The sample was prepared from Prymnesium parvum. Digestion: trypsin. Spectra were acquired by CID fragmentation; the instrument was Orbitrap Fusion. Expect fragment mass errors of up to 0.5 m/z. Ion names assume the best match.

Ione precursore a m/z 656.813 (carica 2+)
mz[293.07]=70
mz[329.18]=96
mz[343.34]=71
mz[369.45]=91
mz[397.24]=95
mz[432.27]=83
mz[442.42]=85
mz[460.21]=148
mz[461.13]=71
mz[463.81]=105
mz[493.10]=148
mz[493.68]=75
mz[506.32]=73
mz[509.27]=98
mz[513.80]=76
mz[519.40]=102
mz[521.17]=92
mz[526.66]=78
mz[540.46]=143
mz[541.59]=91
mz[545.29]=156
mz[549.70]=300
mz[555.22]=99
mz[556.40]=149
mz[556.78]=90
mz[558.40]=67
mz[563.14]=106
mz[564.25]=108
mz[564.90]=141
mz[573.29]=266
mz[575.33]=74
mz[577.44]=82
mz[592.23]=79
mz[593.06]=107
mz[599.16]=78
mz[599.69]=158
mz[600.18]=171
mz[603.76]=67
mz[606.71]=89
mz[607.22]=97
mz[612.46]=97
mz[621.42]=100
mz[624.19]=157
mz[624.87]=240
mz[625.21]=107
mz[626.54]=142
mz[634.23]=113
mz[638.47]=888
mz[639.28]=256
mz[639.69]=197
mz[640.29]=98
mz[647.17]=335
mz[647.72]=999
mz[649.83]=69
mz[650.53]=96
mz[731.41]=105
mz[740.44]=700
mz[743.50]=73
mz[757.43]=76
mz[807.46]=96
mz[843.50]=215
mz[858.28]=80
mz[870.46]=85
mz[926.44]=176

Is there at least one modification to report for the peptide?
No modifications to list.

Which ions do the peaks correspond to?
506.32,y4
740.44,y6
926.44,y7
463.81,y7^2
573.29,b5
807.46,b7
555.22,b5-18
647.72,precursor-18^2

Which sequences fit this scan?
ITGDWPHTTER
Confidence: 99%

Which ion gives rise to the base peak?
The ion at m/z 647.72 is precursor-18^2, corresponding to the whole peptide after loss of water.

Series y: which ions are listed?
y4, y6 and y7.